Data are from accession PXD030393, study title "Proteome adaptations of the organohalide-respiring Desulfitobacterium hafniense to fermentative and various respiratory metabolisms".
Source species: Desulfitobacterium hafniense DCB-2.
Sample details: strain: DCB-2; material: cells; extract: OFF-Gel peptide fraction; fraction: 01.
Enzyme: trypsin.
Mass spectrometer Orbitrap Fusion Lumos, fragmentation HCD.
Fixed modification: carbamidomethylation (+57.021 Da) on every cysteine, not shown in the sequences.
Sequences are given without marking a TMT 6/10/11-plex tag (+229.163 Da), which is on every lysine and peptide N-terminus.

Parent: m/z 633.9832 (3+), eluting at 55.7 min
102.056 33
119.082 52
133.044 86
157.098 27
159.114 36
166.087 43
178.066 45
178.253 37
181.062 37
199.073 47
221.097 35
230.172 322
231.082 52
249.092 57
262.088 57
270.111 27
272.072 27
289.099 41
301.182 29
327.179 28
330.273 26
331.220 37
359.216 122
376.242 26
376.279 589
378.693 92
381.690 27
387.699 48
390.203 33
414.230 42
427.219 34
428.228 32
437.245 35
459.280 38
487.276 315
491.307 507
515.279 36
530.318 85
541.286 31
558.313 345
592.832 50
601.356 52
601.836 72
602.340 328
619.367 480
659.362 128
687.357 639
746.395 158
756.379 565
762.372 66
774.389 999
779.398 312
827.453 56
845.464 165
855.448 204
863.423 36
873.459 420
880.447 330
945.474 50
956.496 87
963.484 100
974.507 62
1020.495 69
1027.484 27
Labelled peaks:
102.056 imm E
133.044 imm C(cam)
221.097 internal M[+15.9949]T-CO
230.172 intact tag
231.082 internal M[+15.9949]T-H2O
249.092 internal M[+15.9949]T
262.088 internal TC
289.099 internal CQ
301.182 y3-H2O++
331.220 a1
359.216 b1
376.279 y1
381.690 y4-NH3++
390.203 y4++
459.280 a2
487.276 b2
491.307 y2
530.318 a3
541.286 b3-NH3
558.313 b3
601.356 y3-H2O
602.340 y3-NH3
619.367 y3
659.362 a4
687.357 b4
746.395 a5
756.379 b5-H2O
762.372 y4-NH3
774.389 b5
779.398 y4
845.464 a6
855.448 b6-H2O
863.423 y5-NH3
873.459 b6
880.447 y5
956.496 b7-CH4SO
963.484 y6-CH4SO
1020.495 b7
1027.484 y6
Proposed sequence: EQAESVM[+15.9949]TCQDK (confident, 99%)
PTMs: oxidation on M7; Monoisotopic mass: 1898.9120 Da; Error: +8.3 ppm; Explained intensity: 88%; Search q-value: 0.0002; Source protein: Methyl-accepting chemotaxis sensory transducer (Dhaf_4543, B8FWP6); Residues: 562-573; Species: Desulfitobacterium hafniense; Precursor neutral mass: 1898.928 Da; Stretches of unproven order: none